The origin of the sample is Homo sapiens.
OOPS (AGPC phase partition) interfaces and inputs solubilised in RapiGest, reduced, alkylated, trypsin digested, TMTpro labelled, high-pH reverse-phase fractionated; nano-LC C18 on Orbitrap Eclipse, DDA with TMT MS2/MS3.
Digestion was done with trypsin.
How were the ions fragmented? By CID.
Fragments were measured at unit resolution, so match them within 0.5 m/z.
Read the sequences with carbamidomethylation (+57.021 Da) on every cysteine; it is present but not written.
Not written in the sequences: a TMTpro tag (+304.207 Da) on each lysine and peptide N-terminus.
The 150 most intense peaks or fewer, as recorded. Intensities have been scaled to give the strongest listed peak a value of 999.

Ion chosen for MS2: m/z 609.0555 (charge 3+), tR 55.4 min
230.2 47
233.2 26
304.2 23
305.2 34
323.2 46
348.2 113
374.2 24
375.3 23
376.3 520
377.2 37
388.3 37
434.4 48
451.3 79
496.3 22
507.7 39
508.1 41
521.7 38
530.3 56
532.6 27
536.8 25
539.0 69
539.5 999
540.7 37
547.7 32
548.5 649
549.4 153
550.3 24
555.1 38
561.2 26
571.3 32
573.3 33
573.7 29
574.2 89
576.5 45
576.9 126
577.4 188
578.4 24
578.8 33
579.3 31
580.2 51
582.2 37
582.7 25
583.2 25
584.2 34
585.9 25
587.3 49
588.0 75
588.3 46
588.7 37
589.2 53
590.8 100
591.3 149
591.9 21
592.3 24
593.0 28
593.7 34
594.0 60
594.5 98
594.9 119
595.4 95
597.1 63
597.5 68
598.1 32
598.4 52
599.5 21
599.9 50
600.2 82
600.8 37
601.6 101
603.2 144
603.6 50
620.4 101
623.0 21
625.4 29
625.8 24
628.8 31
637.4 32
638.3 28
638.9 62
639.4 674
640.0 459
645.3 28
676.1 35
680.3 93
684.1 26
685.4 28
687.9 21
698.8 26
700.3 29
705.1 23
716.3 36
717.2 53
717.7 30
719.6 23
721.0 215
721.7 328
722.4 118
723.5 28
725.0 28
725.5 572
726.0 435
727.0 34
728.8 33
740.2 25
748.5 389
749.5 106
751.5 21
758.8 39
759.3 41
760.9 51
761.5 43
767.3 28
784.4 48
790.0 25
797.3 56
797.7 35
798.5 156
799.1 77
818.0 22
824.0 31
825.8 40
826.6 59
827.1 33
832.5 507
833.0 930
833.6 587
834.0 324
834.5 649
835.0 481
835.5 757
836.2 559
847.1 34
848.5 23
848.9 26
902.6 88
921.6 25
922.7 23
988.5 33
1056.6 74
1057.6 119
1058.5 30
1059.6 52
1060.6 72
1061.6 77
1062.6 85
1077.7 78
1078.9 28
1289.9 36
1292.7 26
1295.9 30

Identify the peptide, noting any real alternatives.
APFQPKPK 90%

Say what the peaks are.
348.2 a1; 376.3 b1; 377.2 b1 isotope; 451.3 y1; 539.5 y4 2+; 548.5 y2; 549.4 y2 isotope; 620.4 b3; 639.4 b6 2+; 725.5 y7 2+; 748.5 b4; 749.5 b4 isotope; 1077.7 y4

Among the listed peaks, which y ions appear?
y1, y2, y4 and y7.

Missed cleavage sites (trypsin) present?
The peptide contains none.